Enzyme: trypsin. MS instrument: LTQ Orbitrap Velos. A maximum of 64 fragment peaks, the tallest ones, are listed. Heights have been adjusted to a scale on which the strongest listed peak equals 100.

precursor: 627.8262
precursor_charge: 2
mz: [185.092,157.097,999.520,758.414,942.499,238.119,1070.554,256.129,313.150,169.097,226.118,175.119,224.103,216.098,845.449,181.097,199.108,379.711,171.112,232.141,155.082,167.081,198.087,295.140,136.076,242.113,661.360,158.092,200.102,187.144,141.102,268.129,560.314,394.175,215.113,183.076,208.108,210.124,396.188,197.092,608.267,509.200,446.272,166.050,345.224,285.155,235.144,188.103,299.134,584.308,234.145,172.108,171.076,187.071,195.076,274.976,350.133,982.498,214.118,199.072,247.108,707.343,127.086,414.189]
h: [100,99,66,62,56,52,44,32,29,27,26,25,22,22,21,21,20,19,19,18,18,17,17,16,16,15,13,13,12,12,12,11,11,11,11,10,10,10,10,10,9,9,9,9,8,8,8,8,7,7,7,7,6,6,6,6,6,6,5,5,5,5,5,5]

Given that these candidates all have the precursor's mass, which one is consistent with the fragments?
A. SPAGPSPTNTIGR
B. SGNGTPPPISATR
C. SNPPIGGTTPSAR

Answer: A, SPAGPSPTNTIGR. b and y ions matched in the spectrum: 16 for A, 2 for B and 4 for C.

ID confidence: 99%
Peak annotations: y1 at 175.119; y2 at 232.141; y3 at 345.224; y4 at 446.272; y5 at 560.314; y6 at 661.360; y7 at 758.414; y7^2+ at 379.711; y8 at 845.449; y9 at 942.499; y10 at 999.520; y11 at 1070.554; y12^2+ at 584.308; b2 at 185.092; b3 at 256.129; b4 at 313.150; y1-NH3 at 158.092; y2-NH3 at 215.113; y10-NH3 at 982.498; b2-H2O at 167.081; b3-H2O at 238.119; b4-H2O at 295.140; a2 at 157.097; a4 at 285.155; internal GP-CO at 127.086; internal PA-CO at 141.102; internal GP at 155.082; internal PA at 169.097; internal IG at 171.112; internal PT-H2O at 181.097; internal TN-CO at 188.103; internal TN-H2O at 198.087; internal PT at 199.108; internal TN at 216.098; internal GPS-H2O at 224.103; internal PAG at 226.118; internal GPS at 242.113